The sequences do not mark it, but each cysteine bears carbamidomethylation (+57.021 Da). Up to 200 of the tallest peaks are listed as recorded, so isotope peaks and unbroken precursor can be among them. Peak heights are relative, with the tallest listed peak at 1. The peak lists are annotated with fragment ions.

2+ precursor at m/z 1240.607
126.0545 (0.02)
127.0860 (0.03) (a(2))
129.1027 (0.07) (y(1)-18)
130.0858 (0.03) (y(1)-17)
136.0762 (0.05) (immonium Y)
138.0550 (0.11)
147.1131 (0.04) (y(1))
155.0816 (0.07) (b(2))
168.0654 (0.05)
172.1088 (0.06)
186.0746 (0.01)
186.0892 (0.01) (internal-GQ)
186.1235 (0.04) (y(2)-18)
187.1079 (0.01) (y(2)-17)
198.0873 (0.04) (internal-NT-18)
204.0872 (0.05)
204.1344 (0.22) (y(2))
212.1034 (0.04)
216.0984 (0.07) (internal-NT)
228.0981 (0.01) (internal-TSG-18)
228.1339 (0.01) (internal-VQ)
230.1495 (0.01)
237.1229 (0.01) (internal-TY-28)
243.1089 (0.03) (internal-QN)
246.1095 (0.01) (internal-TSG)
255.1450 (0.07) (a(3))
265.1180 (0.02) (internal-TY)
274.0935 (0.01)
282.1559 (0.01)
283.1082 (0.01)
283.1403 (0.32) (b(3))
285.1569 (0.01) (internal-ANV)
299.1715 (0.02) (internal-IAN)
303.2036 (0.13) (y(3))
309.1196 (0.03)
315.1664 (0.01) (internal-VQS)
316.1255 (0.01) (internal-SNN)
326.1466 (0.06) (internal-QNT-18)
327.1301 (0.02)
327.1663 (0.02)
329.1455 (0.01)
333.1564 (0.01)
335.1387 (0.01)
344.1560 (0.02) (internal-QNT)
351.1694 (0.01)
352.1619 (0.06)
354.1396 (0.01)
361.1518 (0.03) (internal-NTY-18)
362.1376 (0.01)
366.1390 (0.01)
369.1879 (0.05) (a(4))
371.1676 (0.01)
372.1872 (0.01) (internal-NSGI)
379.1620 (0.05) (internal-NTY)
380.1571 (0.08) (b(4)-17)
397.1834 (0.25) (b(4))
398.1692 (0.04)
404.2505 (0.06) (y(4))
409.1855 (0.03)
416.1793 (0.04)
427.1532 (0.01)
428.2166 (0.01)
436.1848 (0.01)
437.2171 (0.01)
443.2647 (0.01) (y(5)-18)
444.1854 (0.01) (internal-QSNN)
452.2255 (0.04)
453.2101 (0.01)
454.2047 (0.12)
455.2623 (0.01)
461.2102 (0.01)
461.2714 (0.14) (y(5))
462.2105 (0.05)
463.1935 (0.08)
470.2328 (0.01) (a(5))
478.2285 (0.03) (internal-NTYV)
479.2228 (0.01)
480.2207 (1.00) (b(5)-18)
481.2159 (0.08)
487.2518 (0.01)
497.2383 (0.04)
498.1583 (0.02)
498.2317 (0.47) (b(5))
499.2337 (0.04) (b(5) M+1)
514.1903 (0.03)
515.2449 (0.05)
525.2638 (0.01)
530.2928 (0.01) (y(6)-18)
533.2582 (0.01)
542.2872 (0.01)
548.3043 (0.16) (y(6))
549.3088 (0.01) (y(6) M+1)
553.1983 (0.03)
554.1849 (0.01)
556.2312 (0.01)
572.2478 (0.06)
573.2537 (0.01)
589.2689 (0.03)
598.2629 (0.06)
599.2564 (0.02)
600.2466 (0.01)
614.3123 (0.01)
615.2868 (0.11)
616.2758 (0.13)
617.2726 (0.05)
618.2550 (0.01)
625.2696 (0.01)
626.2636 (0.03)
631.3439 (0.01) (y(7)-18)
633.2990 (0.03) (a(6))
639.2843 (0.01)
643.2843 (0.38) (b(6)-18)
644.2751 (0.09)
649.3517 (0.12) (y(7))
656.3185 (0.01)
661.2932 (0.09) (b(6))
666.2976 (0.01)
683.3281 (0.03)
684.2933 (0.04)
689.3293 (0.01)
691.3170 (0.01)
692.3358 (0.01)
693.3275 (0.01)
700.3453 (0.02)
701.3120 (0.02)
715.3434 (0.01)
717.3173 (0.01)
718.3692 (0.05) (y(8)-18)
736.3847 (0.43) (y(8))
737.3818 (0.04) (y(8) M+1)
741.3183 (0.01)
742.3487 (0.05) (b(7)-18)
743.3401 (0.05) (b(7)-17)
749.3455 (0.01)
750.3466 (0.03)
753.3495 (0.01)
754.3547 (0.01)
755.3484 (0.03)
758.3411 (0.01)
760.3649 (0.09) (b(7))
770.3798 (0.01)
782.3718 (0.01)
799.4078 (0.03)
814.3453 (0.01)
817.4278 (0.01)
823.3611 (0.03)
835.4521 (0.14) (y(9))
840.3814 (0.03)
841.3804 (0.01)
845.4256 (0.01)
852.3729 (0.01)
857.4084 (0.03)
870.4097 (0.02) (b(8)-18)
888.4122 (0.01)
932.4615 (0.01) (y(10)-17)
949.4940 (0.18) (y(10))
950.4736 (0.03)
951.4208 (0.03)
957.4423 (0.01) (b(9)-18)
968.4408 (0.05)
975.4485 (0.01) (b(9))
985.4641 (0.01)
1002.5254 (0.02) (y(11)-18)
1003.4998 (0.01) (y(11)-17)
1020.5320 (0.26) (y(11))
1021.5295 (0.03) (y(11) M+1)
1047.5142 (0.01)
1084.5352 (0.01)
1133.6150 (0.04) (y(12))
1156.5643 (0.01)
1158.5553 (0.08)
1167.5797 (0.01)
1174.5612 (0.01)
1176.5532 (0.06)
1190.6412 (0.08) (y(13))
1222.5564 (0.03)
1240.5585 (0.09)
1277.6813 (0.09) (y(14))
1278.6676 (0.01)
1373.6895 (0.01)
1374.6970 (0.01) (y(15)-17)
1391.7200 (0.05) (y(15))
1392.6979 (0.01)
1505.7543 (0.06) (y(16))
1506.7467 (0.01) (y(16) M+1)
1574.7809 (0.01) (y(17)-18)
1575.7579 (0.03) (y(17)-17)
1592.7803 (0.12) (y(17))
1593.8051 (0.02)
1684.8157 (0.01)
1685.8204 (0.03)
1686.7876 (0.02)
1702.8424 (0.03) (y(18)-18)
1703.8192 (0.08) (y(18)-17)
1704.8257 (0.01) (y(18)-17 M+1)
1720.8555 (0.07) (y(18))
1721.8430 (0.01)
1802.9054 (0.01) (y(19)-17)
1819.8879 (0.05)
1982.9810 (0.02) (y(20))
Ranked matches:
- [Delta:H(2)C(2)]-AGQNTYVQSNNSGIANVSTSGTVGK (confidence 0.85)
Mods: an acetaldehyde adduct on the N-terminus
Theoretical neutral mass: 2479.1939 Da
Intensity explained: 68%
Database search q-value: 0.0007
From protein: Flagellar hook protein FlgE (flgE, F7IUZ4)
Location: 388-412
Protein's organism: Treponema denticola
Measured neutral mass: 2479.199 Da

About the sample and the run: The sample was taken from Treponema denticola ATCC 35405. Experimental condition: strain: ATCC 35405. Digested with trypsin. MS instrument: Q Exactive | fragmentation: HCD.